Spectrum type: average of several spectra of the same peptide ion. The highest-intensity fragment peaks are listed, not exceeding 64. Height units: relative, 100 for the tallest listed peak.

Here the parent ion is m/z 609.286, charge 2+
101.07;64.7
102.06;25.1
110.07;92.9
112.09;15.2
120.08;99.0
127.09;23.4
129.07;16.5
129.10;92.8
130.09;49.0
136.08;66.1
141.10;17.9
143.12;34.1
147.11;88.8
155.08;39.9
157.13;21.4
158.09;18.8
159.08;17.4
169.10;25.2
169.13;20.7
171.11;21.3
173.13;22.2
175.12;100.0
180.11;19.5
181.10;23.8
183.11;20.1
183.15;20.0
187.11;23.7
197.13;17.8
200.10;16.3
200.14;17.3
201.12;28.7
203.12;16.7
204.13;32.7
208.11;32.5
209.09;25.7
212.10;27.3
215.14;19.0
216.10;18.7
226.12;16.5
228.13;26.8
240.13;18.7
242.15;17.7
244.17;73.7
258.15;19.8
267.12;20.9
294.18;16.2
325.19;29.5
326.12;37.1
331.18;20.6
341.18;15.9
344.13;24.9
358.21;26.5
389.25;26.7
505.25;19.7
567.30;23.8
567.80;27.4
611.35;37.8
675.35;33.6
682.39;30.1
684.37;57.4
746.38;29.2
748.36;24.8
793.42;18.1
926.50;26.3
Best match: C(+39.99)TVQAGLM(+15.99)NPK
Match probability: 0.99
Backbone bonds with an ion: 7 of 10
Source protein: RutC family protein YoaB (yoaB, P0AEB7)
Protein positions: 93-103
Ions assigned:
| m/z | ion |
|---|---|
| 101.07 | immonium Q |
| 129.10 | y1-H2O |
| 130.09 | y1-NH3 |
| 147.11 | y1 |
| 244.17 | y2 |
| 326.12 | b3-H2O |
| 341.18 | y3-NH3 |
| 344.13 | b3 |
| 358.21 | y3 |
| 505.25 | y4 |
| 611.35 | y6-CH4SO |
| 675.35 | y6 |
| 682.39 | y7-CH4SO |
| 746.38 | y7 |

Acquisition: The material is from Escherichia coli. Tandem mass spectra were obtained by HCD.